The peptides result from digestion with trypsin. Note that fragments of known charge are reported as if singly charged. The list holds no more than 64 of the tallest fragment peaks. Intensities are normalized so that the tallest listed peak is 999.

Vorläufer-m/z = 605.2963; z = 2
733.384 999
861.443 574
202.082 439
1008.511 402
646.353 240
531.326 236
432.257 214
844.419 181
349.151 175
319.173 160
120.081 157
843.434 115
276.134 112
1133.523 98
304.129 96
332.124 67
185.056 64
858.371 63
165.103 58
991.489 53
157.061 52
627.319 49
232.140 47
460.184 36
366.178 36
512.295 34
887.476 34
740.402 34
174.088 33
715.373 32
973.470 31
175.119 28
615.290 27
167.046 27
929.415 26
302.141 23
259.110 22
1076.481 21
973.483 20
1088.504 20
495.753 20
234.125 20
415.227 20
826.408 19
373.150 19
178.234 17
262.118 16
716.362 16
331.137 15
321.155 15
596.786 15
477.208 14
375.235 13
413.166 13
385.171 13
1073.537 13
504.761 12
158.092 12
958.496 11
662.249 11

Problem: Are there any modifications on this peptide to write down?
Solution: No, nothing to report.

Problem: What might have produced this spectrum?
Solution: SNFQSDVLSGR, high, 99%

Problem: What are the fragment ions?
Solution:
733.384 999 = y7
861.443 574 = y8
202.082 439 = b2
1008.511 402 = y9
646.353 240 = y6
531.326 236 = y5
432.257 214 = y4
844.419 181 = y8-NH3
349.151 175 = b3
319.173 160 = y3
120.081 157 = imm F
843.434 115 = y8-H2O
276.134 112 = int FQ
1133.523 98 = n/a
304.129 96 = n/a
332.124 67 = b3-NH3
185.056 64 = b2-NH3
858.371 63 = n/a
165.103 58 = n/a
991.489 53 = y9-NH3
157.061 52 = n/a
627.319 49 = n/a
232.140 47 = y2
460.184 36 = b4-NH3
366.178 36 = n/a
512.295 34 = n/a
887.476 34 = n/a
740.402 34 = n/a
174.088 33 = a2
715.373 32 = y7-H2O
973.470 31 = n/a
175.119 28 = y1
615.290 27 = n/a
167.046 27 = n/a
929.415 26 = n/a
302.141 23 = n/a
259.110 22 = n/a
1076.481 21 = n/a
973.483 20 = n/a
1088.504 20 = n/a
495.753 20 = y9-H2O++
234.125 20 = int NF-CO
415.227 20 = y4-NH3
826.408 19 = n/a
373.150 19 = n/a
178.234 17 = n/a
262.118 16 = int NF
716.362 16 = y7-NH3
331.137 15 = b3-H2O
321.155 15 = a3
596.786 15 = prec-NH3++
477.208 14 = b4
375.235 13 = n/a
413.166 13 = n/a
385.171 13 = n/a
1073.537 13 = n/a
504.761 12 = y9++
158.092 12 = y1-NH3
958.496 11 = n/a
662.249 11 = n/a

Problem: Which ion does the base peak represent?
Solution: m/z 733.384: y7, the last 7 residues (SDVLSGR), charge 1+.